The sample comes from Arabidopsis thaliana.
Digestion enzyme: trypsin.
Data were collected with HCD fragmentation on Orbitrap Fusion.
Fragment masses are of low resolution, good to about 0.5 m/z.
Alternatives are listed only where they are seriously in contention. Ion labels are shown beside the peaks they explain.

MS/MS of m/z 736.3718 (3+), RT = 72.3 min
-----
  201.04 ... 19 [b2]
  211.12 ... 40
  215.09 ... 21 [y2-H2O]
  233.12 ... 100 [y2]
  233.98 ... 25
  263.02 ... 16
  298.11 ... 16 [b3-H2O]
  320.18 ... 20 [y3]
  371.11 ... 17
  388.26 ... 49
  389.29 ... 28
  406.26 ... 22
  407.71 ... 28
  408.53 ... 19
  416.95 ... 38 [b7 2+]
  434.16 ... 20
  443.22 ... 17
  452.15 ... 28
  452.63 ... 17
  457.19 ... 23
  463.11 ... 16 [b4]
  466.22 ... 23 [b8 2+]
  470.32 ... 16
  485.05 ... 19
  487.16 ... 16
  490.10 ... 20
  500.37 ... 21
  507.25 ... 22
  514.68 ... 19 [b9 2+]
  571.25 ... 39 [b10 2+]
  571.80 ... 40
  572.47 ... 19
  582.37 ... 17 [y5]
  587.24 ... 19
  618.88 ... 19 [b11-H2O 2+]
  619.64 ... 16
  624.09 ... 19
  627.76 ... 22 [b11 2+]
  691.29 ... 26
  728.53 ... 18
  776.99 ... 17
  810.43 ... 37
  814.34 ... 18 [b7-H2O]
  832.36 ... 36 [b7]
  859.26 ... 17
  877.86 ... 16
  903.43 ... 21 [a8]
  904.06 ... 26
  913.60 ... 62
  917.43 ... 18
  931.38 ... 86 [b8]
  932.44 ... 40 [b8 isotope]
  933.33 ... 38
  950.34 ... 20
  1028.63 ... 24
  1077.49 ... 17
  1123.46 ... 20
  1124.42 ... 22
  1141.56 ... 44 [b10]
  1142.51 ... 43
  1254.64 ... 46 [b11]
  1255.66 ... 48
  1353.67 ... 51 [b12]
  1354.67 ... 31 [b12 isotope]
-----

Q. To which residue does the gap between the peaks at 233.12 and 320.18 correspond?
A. The peaks are 87.06 apart, matching serine (S) with residue mass 87.03.

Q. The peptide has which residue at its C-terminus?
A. Leucine or isoleucine (L/I).

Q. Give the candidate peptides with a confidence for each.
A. EADM[+15.9949]VNRVPLIVTGNDFSTL, high

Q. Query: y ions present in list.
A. y2, y3 and y5.

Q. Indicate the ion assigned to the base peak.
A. Peak at m/z 233.12, assigned y2: the last 2 residues (TL), charge 1+.

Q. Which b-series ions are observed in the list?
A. b2, b4, b7, b8, b9, b10, b11 and b12.

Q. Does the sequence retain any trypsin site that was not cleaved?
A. Missed sites: 1, after R7.